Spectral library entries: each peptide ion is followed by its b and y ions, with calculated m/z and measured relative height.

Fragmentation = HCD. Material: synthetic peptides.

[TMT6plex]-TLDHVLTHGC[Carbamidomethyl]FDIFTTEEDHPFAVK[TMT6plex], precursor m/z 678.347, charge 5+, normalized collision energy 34
348.698; 260 = b4 2+ | 376.276; 240 = y1 | 395.755; 100 = y5 2+ | 398.232; 100 = b5 2+ | 454.774; 30 = b6 2+
464.284; 80 = y6 2+ | 475.344; 120 = y2 | 542.603; 470 = b12 3+ | 546.381; 170 = y3 | 559.329; 300 = b3
573.827; 30 = b8 2+ | 586.319; 50 = y8 2+ | 602.338; 70 = b9 2+ | 650.840; 150 = y9 2+ | 682.353; 140 = b10 2+
693.450; 140 = y4 | 696.388; 150 = b4 | 701.364; 240 = y10 2+ | 751.888; 290 = y11 2+ | 790.502; 680 = y5
795.456; 80 = b5 | 813.401; 1000 = b12 2+ | 825.422; 230 = y12 2+ | 869.943; 170 = b13 2+ | 908.540; 70 = b6
1009.588; 30 = b7

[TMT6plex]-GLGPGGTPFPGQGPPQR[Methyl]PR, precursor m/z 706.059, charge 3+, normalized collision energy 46
175.119; 190 = y1 | 272.172; 200 = y2 | 287.192; 550 = b1 | 334.204; 40 = y5 2+ | 382.730; 40 = y6 2+
400.276; 400 = b2 | 411.241; 70 = y7 2+ | 442.288; 10 = y3 | 457.297; 1000 = b3 | 503.781; 10 = y9 2+
552.307; 90 = y10 2+ | 611.371; 280 = b5 | 625.841; 10 = y11 2+ | 667.400; 50 = y5 | 668.393; 480 = b6
674.368; 50 = y12 2+ | 764.453; 40 = y6 | 769.441; 330 = b7 | 821.474; 30 = y7 | 915.492; 30 = y18 2+
1013.562; 50 = b9 | 1103.607; 30 = y10

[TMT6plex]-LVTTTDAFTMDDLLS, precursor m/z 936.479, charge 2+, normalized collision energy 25
219.134; 60 = y2 | 343.254; 40 = b1 | 442.323; 140 = b2 | 543.370; 60 = b3 | 644.418; 80 = b4
745.466; 110 = b5 | 860.493; 200 = b6 | 931.530; 530 = b7 | 1078.598; 1000 = b8 | 1179.646; 290 = b9
1425.713; 40 = b11 | 1540.740; 120 = b12 | 1653.824; 50 = b13

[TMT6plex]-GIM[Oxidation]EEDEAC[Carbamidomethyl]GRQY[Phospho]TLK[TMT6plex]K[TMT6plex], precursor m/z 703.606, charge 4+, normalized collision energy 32
287.192; 140 = b1 | 367.270; 110 = y2 2+ | 376.276; 310 = y1 | 400.276; 270 = b2 | 423.812; 110 = y3 2+
474.336; 130 = y4 2+ | 492.290; 90 = y7 3+ | 511.297; 270 = y8 3+ | 547.311; 110 = b3 | 564.640; 120 = y9 3+
588.320; 640 = y10 3+ | 595.851; 190 = y5 2+ | 631.334; 1000 = y11 3+ | 659.880; 80 = y6 2+ | 669.676; 270 = y12 3+
676.354; 330 = b4 | 712.690; 140 = y13 3+ | 747.332; 80 = b11 2+ | 755.704; 110 = y14 3+ | 766.442; 50 = y8 2+
804.716; 60 = y15 3+ | 805.396; 120 = b5 | 812.716; 60 = b16 3+ | 920.423; 240 = b6 | 1004.010; 80 = y12 2+
1049.466; 130 = b7

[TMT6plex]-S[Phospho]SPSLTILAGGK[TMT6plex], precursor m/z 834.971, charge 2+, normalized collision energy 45
397.169; 380 = b1 | 433.297; 460 = y2 | 484.201; 30 = b2 | 490.319; 1000 = y3 | 561.356; 830 = y4
674.440; 650 = y5 | 787.524; 280 = y6 | 888.572; 160 = y7 | 1001.656; 100 = y8 | 1185.740; 60 = y10

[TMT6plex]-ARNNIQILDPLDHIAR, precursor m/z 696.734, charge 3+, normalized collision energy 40
175.119; 520 = y1 | 246.156; 80 = y2 | 248.653; 20 = y4 2+ | 286.179; 50 = b3 2+ | 301.207; 120 = b1
343.201; 190 = b4 2+ | 399.743; 120 = b5 2+ | 411.235; 90 = y7 2+ | 457.308; 30 = b2 | 463.772; 760 = b6 2+
496.299; 900 = y4 | 520.314; 250 = b7 2+ | 571.351; 30 = b3 | 576.856; 100 = b8 2+ | 611.326; 130 = y5
634.370; 670 = b9 2+ | 685.394; 100 = b4 | 724.410; 90 = y6 | 759.425; 30 = y13 2+ | 796.952; 160 = b12 2+
798.478; 110 = b5 | 821.463; 1000 = y7 | 926.537; 220 = b6 | 936.490; 90 = y8 | 957.542; 40 = b15 2+
1039.621; 70 = b7 | 1049.574; 100 = y9 | 1152.705; 40 = b8 | 1162.658; 50 = y10 | 1267.732; 160 = b9

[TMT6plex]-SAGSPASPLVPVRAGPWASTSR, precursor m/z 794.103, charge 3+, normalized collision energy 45
175.119; 460 = y1 | 262.151; 90 = y2 | 317.202; 310 = b1 | 354.177; 20 = y6 2+ | 363.199; 50 = y3
388.239; 190 = b2 | 445.261; 290 = b3 | 450.231; 60 = y4 | 521.268; 80 = y5 | 532.293; 1000 = b4
544.783; 30 = y10 2+ | 594.318; 10 = y11 2+ | 629.346; 30 = b5 | 642.844; 70 = y12 2+ | 692.378; 20 = y13 2+
700.383; 390 = b6 | 707.347; 40 = y6 | 787.415; 630 = b7 | 788.954; 20 = b15 2+ | 797.447; 40 = y15 2+
804.400; 100 = y7 | 840.963; 20 = y16 2+ | 861.421; 180 = y8 | 876.481; 20 = y17 2+ | 884.468; 40 = b8
925.008; 60 = y18 2+ | 930.520; 10 = b17 2+ | 932.458; 220 = y9 | 968.524; 20 = y19 2+ | 997.034; 30 = y20 2+
997.552; 150 = b9 | 1032.553; 30 = y21 2+ | 1088.560; 20 = y10 | 1096.620; 50 = b10 | 1103.594; 20 = b21 2+
1284.681; 20 = y12

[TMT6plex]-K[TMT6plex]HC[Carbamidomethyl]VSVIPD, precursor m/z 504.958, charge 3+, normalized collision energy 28
231.098; 930 = y2 | 344.182; 20 = y3 | 442.762; 10 = b3 2+ | 492.297; 40 = b4 2+ | 535.813; 170 = b5 2+
585.347; 880 = b6 2+ | 641.889; 1000 = b7 2+

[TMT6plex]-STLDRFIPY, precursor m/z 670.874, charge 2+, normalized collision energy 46
182.081; 40 = y1 | 279.134; 590 = y2 | 317.202; 210 = b1 | 392.218; 20 = y3 | 401.735; 520 = b5 2+
418.250; 470 = b2 | 475.269; 70 = b6 2+ | 531.334; 420 = b3 | 531.811; 20 = b7 2+ | 646.361; 1000 = b4
695.388; 220 = y5 | 802.462; 50 = b5 | 923.499; 30 = y7 | 1024.546; 30 = y8

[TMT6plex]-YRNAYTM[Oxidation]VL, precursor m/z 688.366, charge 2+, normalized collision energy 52
132.102; 258 = y1 | 231.170; 290 = y2 | 367.711; 548 = b4 2+ | 393.234; 1000 = b1 | 449.243; 419 = b5 2+
479.253; 129 = y4 | 499.766; 194 = b6 2+ | 549.335; 355 = b2 | 663.378; 290 = b3 | 713.354; 129 = y6
734.415; 323 = b4 | 897.478; 194 = b5 | 998.526; 161 = b6

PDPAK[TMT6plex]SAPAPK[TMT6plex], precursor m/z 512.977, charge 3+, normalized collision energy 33
213.087; 280 = b2 | 237.168; 80 = y2 2+ | 272.686; 10 = y3 2+ | 310.140; 20 = b3 | 321.213; 120 = y4 2+
369.721; 170 = b5 2+ | 376.276; 50 = y1 | 381.177; 30 = b4 | 413.237; 60 = b6 2+ | 448.756; 330 = b7 2+
473.328; 720 = y2 | 497.282; 20 = b8 2+ | 532.801; 30 = b9 2+ | 544.366; 90 = y3 | 578.876; 50 = y7 2+
614.395; 50 = y8 2+ | 641.418; 1000 = y4 | 662.921; 300 = y9 2+ | 712.456; 40 = y5 | 720.435; 50 = y10 2+
738.435; 10 = b5 | 799.488; 80 = y6 | 825.467; 10 = b6 | 896.504; 60 = b7

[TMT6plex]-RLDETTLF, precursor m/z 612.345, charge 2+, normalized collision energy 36
166.086; 389 = y1 | 279.170; 211 = y2 | 372.216; 356 = b4 2+ | 386.271; 100 = b1 | 422.740; 378 = b5 2+
473.264; 1000 = b6 2+ | 499.355; 22 = b2 | 529.806; 400 = b7 2+ | 614.382; 322 = b3 | 743.425; 156 = b4
844.473; 144 = b5 | 945.520; 422 = b6 | 1058.604; 89 = b7

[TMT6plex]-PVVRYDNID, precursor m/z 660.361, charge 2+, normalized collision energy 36
134.045; 10 = y1 | 247.129; 40 = y2 | 341.234; 90 = b4 2+ | 426.291; 130 = b2 | 480.279; 1000 = b6 2+
497.254; 60 = y8 2+ | 525.360; 150 = b3 | 537.301; 490 = b7 2+ | 593.843; 170 = b8 2+ | 894.432; 20 = y7
959.551; 20 = b6 | 993.500; 20 = y8 | 1073.594; 50 = b7

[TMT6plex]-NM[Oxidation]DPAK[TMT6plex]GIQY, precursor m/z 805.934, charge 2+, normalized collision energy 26
310.140; 10 = y2 | 344.213; 50 = b1 | 491.249; 30 = b2 | 566.315; 90 = b6 2+ | 594.826; 50 = b7 2+
606.275; 590 = b3 | 651.368; 230 = b8 2+ | 715.397; 380 = b9 2+ | 837.503; 60 = y5 | 1005.593; 1000 = y7
1120.620; 50 = y8 | 1267.655; 10 = y9